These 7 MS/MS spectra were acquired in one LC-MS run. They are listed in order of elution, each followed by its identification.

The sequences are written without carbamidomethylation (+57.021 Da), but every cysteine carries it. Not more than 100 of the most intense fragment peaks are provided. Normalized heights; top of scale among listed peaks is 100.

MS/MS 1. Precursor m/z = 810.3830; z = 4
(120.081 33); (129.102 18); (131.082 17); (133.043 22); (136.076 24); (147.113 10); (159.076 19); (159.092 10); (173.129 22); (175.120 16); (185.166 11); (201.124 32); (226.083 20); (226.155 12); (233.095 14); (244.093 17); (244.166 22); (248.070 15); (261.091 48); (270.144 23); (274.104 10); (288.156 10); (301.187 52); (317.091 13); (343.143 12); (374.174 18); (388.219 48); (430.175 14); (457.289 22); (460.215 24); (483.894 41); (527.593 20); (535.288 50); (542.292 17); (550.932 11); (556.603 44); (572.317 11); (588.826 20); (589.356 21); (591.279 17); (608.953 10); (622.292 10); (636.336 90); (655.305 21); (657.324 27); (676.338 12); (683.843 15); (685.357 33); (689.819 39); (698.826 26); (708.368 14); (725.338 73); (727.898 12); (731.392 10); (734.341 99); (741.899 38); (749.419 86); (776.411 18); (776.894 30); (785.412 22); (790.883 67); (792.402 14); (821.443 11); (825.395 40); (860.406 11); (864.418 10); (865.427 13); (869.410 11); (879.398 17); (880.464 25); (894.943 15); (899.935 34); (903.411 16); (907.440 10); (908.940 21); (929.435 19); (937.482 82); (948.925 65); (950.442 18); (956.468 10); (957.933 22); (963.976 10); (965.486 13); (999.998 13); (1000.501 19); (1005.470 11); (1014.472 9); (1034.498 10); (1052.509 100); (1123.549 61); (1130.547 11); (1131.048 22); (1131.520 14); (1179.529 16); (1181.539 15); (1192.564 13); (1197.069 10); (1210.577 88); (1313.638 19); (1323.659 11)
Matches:
- RYRLPS(ph)NVDQSALSCSLSADGMLTFSGPK selected as M+1	99%
Labelled peaks: [(147.113, "y1"), (244.166, "y2"), (301.187, "y3"), (388.219, "y4"), (535.288, "y5"), (636.336, "y6"), (749.419, "y7"), (880.464, "y8"), (937.482, "y9"), (1052.509, "y10"), (1123.549, "y11"), (1210.577, "y12"), (1323.659, "y13"), (589.356, "b4"), (1181.539, "b9"), (591.279, "b9++"), (655.305, "b10++"), (698.826, "b11++"), (734.341, "b12++"), (790.883, "b13++"), (527.593, "b13+++"), (556.603, "b14+++"), (957.933, "b16++"), (1014.472, "b17++"), (1179.529, "b21++"), (129.102, "y1-H2O"), (226.155, "y2-H2O"), (1034.498, "y10-H2O"), (1192.564, "y12-H2O"), (542.292, "b9-H3PO4++"), (689.819, "b11-H2O++"), (685.357, "b12-H3PO4++"), (725.338, "b12-H2O++"), (741.899, "b13-H3PO4++"), (785.412, "b14-H3PO4++"), (825.395, "b14-H2O++"), (865.427, "b15-H3PO4++"), (908.940, "b16-H3PO4++"), (948.925, "b16-H2O++"), (965.486, "b17-H3PO4++"), (1005.470, "b17-H2O++"), (1130.547, "b21-H3PO4++"), (131.082, "SA-CO internal"), (159.076, "SA internal"), (173.129, "LS-CO internal"), (201.124, "LS internal"), (244.093, "DQ internal"), (248.070, "SC internal"), (270.144, "SLS-H2O internal"), (274.104, "SAD internal"), (288.156, "SLS internal"), (120.081, "immonium F"), (133.043, "immonium C(cam)"), (136.076, "immonium Y"), (1131.048, "b21-H3PO4++ iso1")]

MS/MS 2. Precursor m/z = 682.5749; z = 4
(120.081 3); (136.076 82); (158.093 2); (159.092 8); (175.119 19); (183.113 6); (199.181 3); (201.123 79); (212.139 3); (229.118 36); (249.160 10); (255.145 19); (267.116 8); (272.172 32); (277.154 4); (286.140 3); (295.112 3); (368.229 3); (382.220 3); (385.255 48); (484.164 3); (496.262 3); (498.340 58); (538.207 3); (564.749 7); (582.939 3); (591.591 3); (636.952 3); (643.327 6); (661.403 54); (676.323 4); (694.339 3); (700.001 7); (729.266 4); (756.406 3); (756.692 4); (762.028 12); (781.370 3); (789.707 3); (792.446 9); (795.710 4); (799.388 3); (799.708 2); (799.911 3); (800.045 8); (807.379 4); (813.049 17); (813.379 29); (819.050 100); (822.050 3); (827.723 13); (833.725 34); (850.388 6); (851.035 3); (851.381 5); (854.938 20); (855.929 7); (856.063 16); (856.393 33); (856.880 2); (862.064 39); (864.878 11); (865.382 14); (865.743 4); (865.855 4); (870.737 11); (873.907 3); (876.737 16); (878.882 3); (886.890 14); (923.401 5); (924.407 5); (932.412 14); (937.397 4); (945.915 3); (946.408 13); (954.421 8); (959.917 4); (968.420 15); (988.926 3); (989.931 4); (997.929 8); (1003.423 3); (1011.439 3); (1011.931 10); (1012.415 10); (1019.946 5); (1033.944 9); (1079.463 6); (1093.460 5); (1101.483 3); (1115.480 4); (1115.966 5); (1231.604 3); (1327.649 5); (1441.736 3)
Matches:
- VEGGTWAVYERPNFAGYMYILPR plus a calcium ion in place of two protons (+37.947 Da), site not determined	90%
Labelled peaks: [(175.119, "y1"), (272.172, "y2"), (385.255, "y3"), (498.340, "y4"), (661.403, "y5"), (792.446, "y6"), (1441.736, "y12"), (676.323, "y16+++"), (700.001, "y17+++"), (762.028, "y18+++"), (795.710, "y19+++"), (833.725, "y21+++"), (876.737, "y22+++"), (229.118, "b2"), (286.140, "b3"), (886.890, "b16++"), (968.420, "b17++"), (1033.944, "b18++"), (1115.480, "b19++"), (158.093, "y1-NH3"), (255.145, "y2-NH3"), (368.229, "y3-NH3"), (1327.649, "y11-NH3"), (873.907, "y14-H2O++"), (201.123, "a2"), (249.160, "YI-CO internal"), (267.116, "YM-CO internal"), (277.154, "YI internal"), (295.112, "YM internal"), (120.081, "immonium F"), (136.076, "immonium Y"), (159.092, "immonium W")]

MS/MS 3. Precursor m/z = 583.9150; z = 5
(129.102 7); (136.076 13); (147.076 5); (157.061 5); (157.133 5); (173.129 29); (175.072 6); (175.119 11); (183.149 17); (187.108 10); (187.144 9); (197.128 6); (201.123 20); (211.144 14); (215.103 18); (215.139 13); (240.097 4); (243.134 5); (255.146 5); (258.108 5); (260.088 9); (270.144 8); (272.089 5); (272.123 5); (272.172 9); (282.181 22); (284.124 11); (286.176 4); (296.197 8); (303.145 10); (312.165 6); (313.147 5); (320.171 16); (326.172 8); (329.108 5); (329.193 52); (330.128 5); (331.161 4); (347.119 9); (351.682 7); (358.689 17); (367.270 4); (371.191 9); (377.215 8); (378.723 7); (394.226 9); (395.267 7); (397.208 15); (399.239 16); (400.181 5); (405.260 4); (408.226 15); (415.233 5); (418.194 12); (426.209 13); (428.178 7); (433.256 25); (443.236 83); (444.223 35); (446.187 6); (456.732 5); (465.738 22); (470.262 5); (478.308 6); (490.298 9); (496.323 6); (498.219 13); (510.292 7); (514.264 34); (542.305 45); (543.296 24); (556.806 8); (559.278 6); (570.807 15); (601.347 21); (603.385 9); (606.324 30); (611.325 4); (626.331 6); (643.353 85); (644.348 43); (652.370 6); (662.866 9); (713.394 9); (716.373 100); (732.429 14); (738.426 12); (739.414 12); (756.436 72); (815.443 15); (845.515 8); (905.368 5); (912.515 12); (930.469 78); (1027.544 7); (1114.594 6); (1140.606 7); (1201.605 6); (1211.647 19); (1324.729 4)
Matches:
- YRIPADVDPLAITSSLSSDGVLTVNGPR selected as M+2	99%
Labelled peaks: [(175.119, "y1"), (272.172, "y2"), (329.193, "y3"), (443.236, "y4"), (542.305, "y5"), (643.353, "y6"), (756.436, "y7"), (378.723, "y7++"), (1114.594, "y11"), (320.171, "b2"), (433.256, "b3"), (601.347, "b5"), (716.373, "b6"), (358.689, "b6++"), (815.443, "b7"), (408.226, "b7++"), (930.469, "b8"), (465.738, "b8++"), (514.264, "b9++"), (1140.606, "b10"), (570.807, "b10++"), (1211.647, "b11"), (606.324, "b11++"), (1324.729, "b12"), (662.866, "b12++"), (713.394, "b13++"), (255.146, "y2-NH3"), (312.165, "y3-NH3"), (426.209, "y4-NH3"), (626.331, "y6-NH3"), (738.426, "y7-H2O"), (739.414, "y7-NH3"), (303.145, "b2-NH3"), (456.732, "b8-H2O++"), (405.260, "a3"), (147.076, "SS-CO internal"), (157.061, "SS-H2O internal"), (173.129, "SL-CO internal"), (175.072, "SS internal"), (183.149, "IP-CO internal"), (187.108, "DV-CO internal"), (187.144, "IT-CO internal"), (197.128, "IT-H2O internal"), (201.123, "SL internal"), (211.144, "IP internal"), (215.103, "DV internal"), (215.139, "IT internal"), (260.088, "SDG internal"), (272.123, "DGV internal"), (282.181, "IPA internal"), (284.124, "PAD internal"), (286.176, "AIT internal"), (326.172, "DPL internal"), (330.128, "DVD internal"), (347.119, "SSDG internal"), (395.267, "PLAI internal"), (397.208, "IPAD internal"), (498.219, "PADVD internal"), (136.076, "immonium Y")]

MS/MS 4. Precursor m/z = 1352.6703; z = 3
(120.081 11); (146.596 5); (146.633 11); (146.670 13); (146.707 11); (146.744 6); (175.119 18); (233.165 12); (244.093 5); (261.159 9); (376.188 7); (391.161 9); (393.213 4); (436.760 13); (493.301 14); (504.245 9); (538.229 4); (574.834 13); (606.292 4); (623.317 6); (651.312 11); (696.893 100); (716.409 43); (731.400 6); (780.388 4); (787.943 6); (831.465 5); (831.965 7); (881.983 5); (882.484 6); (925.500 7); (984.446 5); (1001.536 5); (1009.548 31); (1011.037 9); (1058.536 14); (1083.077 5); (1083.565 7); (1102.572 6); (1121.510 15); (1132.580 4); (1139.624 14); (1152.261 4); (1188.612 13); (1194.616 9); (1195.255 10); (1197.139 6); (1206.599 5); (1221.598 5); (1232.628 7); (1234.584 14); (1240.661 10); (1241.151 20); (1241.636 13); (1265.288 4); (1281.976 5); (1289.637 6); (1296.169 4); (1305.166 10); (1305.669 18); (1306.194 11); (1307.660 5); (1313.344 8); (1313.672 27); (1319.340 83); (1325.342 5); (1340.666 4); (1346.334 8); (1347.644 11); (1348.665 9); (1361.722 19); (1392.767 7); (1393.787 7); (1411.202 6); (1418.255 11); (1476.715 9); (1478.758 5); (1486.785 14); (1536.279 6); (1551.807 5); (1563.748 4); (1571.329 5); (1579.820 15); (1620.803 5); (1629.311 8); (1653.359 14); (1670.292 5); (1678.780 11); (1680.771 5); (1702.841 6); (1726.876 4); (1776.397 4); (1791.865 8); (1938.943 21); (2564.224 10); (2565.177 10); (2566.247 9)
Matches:
- LFDQFFGEHLLESDLFPASTSLS(ph)PFYLRPPSFLR selected as M+2	99%
Labelled peaks: [(175.119, "y1"), (716.409, "y6"), (436.760, "y7++"), (493.301, "y8++"), (574.834, "y9++"), (1392.767, "y11"), (696.893, "y11++"), (780.388, "y12++"), (1058.536, "y18++"), (1188.612, "y20++"), (1289.637, "y22++"), (1265.288, "y32+++"), (261.159, "b2"), (376.188, "b3"), (504.245, "b4"), (651.312, "b5"), (984.446, "b8"), (1121.510, "b9"), (1234.584, "b10"), (1476.715, "b12"), (1563.748, "b13"), (1678.780, "b14"), (1791.865, "b15"), (1938.943, "b16"), (731.400, "y12-H3PO4++"), (787.943, "y13-H3PO4++"), (831.465, "y14-H3PO4++"), (881.983, "y15-H3PO4++"), (925.500, "y16-H3PO4++"), (1009.548, "y18-H3PO4++"), (1083.077, "y19-H3PO4++"), (1139.624, "y20-H3PO4++"), (1197.139, "y21-H3PO4++"), (1240.661, "y22-H3PO4++"), (1305.166, "y23-H3PO4++"), (1361.722, "y24-H3PO4++"), (1418.255, "y25-H3PO4++"), (1486.785, "y26-H3PO4++"), (1579.820, "y28-H3PO4++"), (1653.359, "y29-H3PO4++"), (1726.876, "y30-H3PO4++"), (2564.224, "b23-H3PO4"), (1620.803, "b28-H3PO4++"), (233.165, "a2"), (623.317, "a5"), (1206.599, "a10"), (1319.340, "p-H3PO4+++"), (1346.334, "p-NH3+++"), (244.093, "DQ internal"), (391.161, "FDQ internal"), (538.229, "FDQF internal"), (120.081, "immonium F"), (831.965, "y14-H3PO4++ iso1"), (882.484, "y15-H3PO4++ iso1"), (1305.669, "y23-H3PO4++ iso1")]

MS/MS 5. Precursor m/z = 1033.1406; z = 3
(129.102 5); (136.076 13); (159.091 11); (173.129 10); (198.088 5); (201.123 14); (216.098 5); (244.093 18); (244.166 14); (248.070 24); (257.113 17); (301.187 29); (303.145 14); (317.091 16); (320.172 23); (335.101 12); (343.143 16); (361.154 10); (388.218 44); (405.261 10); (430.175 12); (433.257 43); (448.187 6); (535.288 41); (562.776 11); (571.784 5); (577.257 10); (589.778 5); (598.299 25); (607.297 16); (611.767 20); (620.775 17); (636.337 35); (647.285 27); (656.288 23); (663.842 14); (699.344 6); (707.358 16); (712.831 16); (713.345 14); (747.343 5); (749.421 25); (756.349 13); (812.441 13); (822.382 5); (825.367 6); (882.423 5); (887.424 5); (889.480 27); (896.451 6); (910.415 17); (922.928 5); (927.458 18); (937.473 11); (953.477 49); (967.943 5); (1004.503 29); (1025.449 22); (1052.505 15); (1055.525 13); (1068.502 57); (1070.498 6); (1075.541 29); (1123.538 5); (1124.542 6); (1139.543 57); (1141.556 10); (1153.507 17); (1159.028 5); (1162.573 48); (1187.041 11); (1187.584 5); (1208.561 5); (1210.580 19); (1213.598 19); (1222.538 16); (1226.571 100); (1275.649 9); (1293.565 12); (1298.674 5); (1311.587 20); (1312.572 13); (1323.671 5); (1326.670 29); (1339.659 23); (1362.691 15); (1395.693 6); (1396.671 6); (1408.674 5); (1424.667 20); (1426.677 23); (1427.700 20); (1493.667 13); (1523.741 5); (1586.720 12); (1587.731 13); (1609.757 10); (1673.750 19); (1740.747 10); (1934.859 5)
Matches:
- YRLPS(ph)NVDQSALSCSLSADGM(ox)LTFSGPK	98%
Labelled peaks: [(244.166, "y2"), (301.187, "y3"), (388.218, "y4"), (535.288, "y5"), (636.337, "y6"), (749.421, "y7"), (896.451, "y8"), (953.477, "y9"), (1068.502, "y10"), (1139.543, "y11"), (1226.571, "y12"), (1339.659, "y13"), (1426.677, "y14"), (1586.720, "y15"), (1673.750, "y16"), (320.172, "b2"), (433.257, "b3"), (910.415, "b7"), (1025.449, "b8"), (1153.507, "b9"), (577.257, "b9++"), (620.775, "b10++"), (1311.587, "b11"), (656.288, "b11++"), (1424.667, "b12"), (712.831, "b12++"), (756.349, "b13++"), (129.102, "y1-H2O"), (889.480, "y9-CH4SO"), (1004.503, "y10-CH4SO"), (1075.541, "y11-CH4SO"), (1162.573, "y12-CH4SO"), (1208.561, "y12-H2O"), (1362.691, "y14-CH4SO"), (1408.674, "y14-H2O"), (1609.757, "y16-CH4SO"), (303.145, "b2-NH3"), (812.441, "b7-H3PO4"), (927.458, "b8-H3PO4"), (1055.525, "b9-H3PO4"), (1222.538, "b10-H2O"), (571.784, "b10-H3PO4++"), (611.767, "b10-H2O++"), (1213.598, "b11-H3PO4"), (1293.565, "b11-H2O"), (607.297, "b11-H3PO4++"), (647.285, "b11-H2O++"), (1326.670, "b12-H3PO4"), (663.842, "b12-H3PO4++"), (1493.667, "b13-H2O"), (707.358, "b13-H3PO4++"), (747.343, "b13-H2O++"), (1740.747, "b15-H2O"), (887.424, "b16-H3PO4++"), (1052.505, "b20-H3PO4++"), (405.261, "a3"), (882.423, "a7"), (1396.671, "a12"), (173.129, "LS-CO internal"), (198.088, "QS-H2O internal"), (201.123, "LS internal"), (216.098, "QS internal"), (244.093, "DQ internal"), (248.070, "SC internal"), (317.091, "SCS-H2O internal"), (335.101, "SCS internal"), (343.143, "LSC-H2O internal"), (361.154, "LSC internal"), (448.187, "LSCS internal"), (136.076, "immonium Y"), (1587.731, "y15 iso1")]

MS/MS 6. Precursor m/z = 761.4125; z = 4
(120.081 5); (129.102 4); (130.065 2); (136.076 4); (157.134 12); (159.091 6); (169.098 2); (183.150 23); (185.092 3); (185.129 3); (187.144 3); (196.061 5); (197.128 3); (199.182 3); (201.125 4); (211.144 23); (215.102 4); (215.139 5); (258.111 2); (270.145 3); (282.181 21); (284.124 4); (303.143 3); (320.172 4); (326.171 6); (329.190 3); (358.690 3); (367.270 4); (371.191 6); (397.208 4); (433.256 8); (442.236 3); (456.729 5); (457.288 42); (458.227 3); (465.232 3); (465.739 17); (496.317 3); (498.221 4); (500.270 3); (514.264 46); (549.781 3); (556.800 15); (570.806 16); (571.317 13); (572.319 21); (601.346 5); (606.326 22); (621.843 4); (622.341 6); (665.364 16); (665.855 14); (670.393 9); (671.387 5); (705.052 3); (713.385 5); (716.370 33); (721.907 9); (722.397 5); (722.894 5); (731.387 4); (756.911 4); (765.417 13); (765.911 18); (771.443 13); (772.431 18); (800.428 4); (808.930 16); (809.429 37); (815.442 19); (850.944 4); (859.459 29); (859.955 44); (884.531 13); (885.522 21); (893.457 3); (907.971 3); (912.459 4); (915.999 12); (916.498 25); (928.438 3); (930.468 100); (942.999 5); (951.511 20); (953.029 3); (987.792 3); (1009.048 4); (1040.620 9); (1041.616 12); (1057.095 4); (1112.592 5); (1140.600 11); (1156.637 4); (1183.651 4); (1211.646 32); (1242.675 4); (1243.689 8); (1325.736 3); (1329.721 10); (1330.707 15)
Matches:
- YRIPADVDPLAITSSLSSDGVLTVN(deam)GPRK	99%
Labelled peaks: [(457.288, "y4"), (572.319, "y5"), (671.387, "y6"), (772.431, "y7"), (885.522, "y8"), (1041.616, "y10"), (1156.637, "y11"), (1243.689, "y12"), (622.341, "y12++"), (1330.707, "y13"), (665.855, "y13++"), (722.397, "y14++"), (765.911, "y15++"), (809.429, "y16++"), (859.955, "y17++"), (916.498, "y18++"), (1057.095, "y21++"), (705.052, "y21+++"), (320.172, "b2"), (433.256, "b3"), (601.346, "b5"), (716.370, "b6"), (358.690, "b6++"), (815.442, "b7"), (930.468, "b8"), (465.739, "b8++"), (514.264, "b9++"), (1140.600, "b10"), (570.806, "b10++"), (1211.646, "b11"), (606.326, "b11++"), (713.385, "b13++"), (756.911, "b14++"), (800.428, "b15++"), (129.102, "y1-H2O"), (850.944, "y17-H2O++"), (907.971, "y18-NH3++"), (942.999, "y19-H2O++"), (303.143, "b2-NH3"), (912.459, "b8-H2O"), (456.729, "b8-H2O++"), (1183.651, "a11"), (157.134, "LA-CO internal"), (169.098, "PA internal"), (183.150, "IP-CO internal"), (185.129, "LA internal"), (187.144, "IT-CO internal"), (197.128, "IT-H2O internal"), (201.125, "SL internal"), (211.144, "IP internal"), (215.102, "DV internal"), (215.139, "IT internal"), (282.181, "IPA internal"), (284.124, "PAD internal"), (326.171, "DPL internal"), (397.208, "IPAD internal"), (496.317, "PLAIT internal"), (498.221, "PADVD internal"), (136.076, "immonium Y"), (722.894, "y14++ iso1")]

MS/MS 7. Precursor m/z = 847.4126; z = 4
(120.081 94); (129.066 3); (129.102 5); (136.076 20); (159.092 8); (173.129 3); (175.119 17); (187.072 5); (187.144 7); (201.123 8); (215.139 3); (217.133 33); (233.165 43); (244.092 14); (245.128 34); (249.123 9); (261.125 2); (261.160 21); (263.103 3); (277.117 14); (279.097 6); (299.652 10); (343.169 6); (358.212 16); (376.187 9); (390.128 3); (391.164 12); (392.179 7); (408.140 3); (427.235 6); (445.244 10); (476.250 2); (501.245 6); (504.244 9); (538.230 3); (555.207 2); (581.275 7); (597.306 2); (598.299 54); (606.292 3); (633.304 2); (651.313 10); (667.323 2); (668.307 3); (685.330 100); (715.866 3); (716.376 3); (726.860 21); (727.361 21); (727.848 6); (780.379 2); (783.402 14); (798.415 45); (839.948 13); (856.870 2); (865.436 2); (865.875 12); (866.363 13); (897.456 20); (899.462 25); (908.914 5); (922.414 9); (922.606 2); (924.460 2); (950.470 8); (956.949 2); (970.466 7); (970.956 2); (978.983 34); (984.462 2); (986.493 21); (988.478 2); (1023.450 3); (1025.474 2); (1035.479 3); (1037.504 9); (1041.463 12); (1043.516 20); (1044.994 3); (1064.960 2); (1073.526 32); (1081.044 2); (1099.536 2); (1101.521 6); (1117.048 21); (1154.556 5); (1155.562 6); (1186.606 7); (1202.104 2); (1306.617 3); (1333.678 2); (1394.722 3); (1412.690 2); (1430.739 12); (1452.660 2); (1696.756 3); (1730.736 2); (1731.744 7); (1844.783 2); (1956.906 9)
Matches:
- LFDQFFGEGLFEYDLLPFLSSTISPYYR + a sodium ion in place of a proton (+21.982 Da) (site open)	90%
Labelled peaks: [(175.119, "y1"), (501.245, "y3"), (598.299, "y4"), (299.652, "y4++"), (685.330, "y5"), (343.169, "y5++"), (798.415, "y6"), (899.462, "y7"), (986.493, "y8"), (1073.526, "y9"), (1186.606, "y10"), (1333.678, "y11"), (1430.739, "y12"), (715.866, "y12++"), (897.456, "y15++"), (978.983, "y16++"), (1043.516, "y17++"), (1117.048, "y18++"), (1202.104, "y20++"), (261.160, "b2"), (376.187, "b3"), (504.244, "b4"), (651.313, "b5"), (1041.463, "b9"), (1154.556, "b10"), (1730.736, "b14"), (1956.906, "b16"), (581.275, "y4-NH3"), (667.323, "y5-H2O"), (668.307, "y5-NH3"), (970.466, "y16-NH3++"), (633.304, "b5-H2O"), (780.379, "b6-H2O"), (1023.450, "b9-H2O"), (233.165, "a2"), (476.250, "a4"), (173.129, "LS-CO internal"), (187.072, "GE internal"), (187.144, "TI-CO internal"), (201.123, "LS internal"), (215.139, "TI internal"), (217.133, "PF-CO internal"), (244.092, "DQ internal"), (245.128, "PF internal"), (249.123, "FE-CO internal"), (261.125, "PY internal"), (263.103, "FD internal"), (277.117, "FE internal"), (358.212, "LPF internal"), (391.164, "FDQ internal"), (445.244, "PFLS internal"), (538.230, "FDQF internal"), (120.081, "immonium F"), (136.076, "immonium Y"), (1155.562, "b10 iso1")]

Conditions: Organism: Bos taurus. Conditions of this sample: material: lens cortex (laser capture microdissected). Peptides were produced with trypsin as the protease. MS/MS on Q Exactive Plus, fragmentation by HCD.